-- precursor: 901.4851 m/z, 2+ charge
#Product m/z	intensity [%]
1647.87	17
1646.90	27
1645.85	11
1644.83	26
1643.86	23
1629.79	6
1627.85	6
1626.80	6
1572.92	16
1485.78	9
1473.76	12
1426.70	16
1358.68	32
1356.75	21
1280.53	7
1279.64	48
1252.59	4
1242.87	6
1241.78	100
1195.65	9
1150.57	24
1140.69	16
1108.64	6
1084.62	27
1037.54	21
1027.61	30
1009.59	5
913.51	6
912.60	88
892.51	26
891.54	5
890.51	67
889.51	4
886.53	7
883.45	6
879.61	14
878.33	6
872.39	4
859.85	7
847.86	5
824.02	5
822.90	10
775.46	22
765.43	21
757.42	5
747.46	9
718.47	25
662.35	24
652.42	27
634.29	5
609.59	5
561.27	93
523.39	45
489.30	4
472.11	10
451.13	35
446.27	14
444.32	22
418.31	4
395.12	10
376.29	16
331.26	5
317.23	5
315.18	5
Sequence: [+229.1629]-SEDTIDFLEFK[+229.1629] - almost certain, 99%
Monoisotopic mass: 1800.9551 Da
Precursor error: +0.3 ppm
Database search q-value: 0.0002
Protein's organism: Homo sapiens
Precursor neutral mass: 1800.956 Da
Stretches of unproven order: none
Ion assignments:
317.23  b1+
376.29  y1+
418.31  a2+
446.27  b2+
523.39  y2+
561.27  b3+
652.42  y3+
662.35  b4+
747.46  y4-H2O+ or a5+
757.42  b5-H2O+
765.43  y4+
775.46  b5+
872.39  b6-H2O+
890.51  b6+
891.54  b6+ iso1
892.51  precursor-H2O++
912.60  y5+
913.51  y5+ iso1
1027.61  y6+
1037.54  b7+
1140.69  y7+
1150.57  b8+
1241.78  y8+
1242.87  y8+ iso1
1279.64  b9+
1280.53  b9+ iso1
1356.75  y9+
1426.70  b10+
1485.78  y10+

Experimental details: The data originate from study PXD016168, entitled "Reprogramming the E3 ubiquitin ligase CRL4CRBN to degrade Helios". Species sampled: Homo sapiens. The study develops small-molecule molecular glues that reprogram the CRL4-CRBN E3 ligase to degrade the Treg transcription factor Helios. Global proteomics in Jurkat cells treated with DMSO (triplicate) or 1 µM of compound ALV1 or ALV2 for 4 hours assesses degradation selectivity, with all conditions multiplexed in one TMT 11-plex pool analysed as 24 fractions. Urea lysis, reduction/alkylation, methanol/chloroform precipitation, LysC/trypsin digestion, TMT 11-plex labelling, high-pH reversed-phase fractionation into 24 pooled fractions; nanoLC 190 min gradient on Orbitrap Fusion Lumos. Experimental condition: run type: fraction series; strain: Jurkat; material: cells; health: T-cell acute lymphoblastic leukemia cell line; time: 4 hours; tmt channels: vehicle (DMSO) x3, ALV1 1 µM, ALV2 1 µM; fraction: 9. The protease used was trypsin. Spectra were recorded on Orbitrap Fusion Lumos using CID fragmentation. The fragment scans are low resolution (about ±0.5 m/z).